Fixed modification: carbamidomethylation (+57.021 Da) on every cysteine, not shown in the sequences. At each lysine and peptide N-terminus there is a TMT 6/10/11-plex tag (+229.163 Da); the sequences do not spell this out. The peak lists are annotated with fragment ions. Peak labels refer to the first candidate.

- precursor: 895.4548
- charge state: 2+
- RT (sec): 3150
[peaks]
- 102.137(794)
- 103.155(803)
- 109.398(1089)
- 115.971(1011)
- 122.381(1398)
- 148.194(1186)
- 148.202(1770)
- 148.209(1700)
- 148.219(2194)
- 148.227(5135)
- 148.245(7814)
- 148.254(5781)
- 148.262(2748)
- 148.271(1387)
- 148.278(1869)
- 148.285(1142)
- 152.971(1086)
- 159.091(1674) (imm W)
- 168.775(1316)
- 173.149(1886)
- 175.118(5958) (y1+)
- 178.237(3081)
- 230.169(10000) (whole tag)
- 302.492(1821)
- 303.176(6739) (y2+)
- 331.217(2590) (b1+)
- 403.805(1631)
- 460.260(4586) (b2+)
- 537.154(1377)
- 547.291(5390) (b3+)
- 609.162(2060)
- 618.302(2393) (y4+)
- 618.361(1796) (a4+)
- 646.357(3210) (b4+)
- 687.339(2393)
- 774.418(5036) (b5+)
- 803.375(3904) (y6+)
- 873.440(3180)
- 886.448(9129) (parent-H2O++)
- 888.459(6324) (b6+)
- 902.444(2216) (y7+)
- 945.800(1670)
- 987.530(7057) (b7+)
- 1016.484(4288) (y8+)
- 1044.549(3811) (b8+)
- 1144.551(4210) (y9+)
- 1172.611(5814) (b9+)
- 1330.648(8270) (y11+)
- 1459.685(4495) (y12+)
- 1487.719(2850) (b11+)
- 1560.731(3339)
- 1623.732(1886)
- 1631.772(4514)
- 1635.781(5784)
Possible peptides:
* TESVQNVGQWEQR, 99%
Modifications: only the fixed ones; Molecular formula: C73[13C]4H121N22[15N]O26; Monoisotopic mass: 1788.8958 Da; Matched intensity: 60%; Bonds covered: 11 of 12; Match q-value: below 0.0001; Stretches of unproven order: W10-E11

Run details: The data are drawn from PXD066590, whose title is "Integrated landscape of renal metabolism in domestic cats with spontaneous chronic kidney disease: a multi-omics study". Source species: Felis catus. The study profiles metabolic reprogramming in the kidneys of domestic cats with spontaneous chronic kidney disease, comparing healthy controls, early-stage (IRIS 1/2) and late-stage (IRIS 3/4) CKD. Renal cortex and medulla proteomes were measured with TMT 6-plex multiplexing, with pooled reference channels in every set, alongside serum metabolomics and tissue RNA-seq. Enzyme used for proteolysis: trypsin. Mass spectrometer: Orbitrap Fusion Lumos.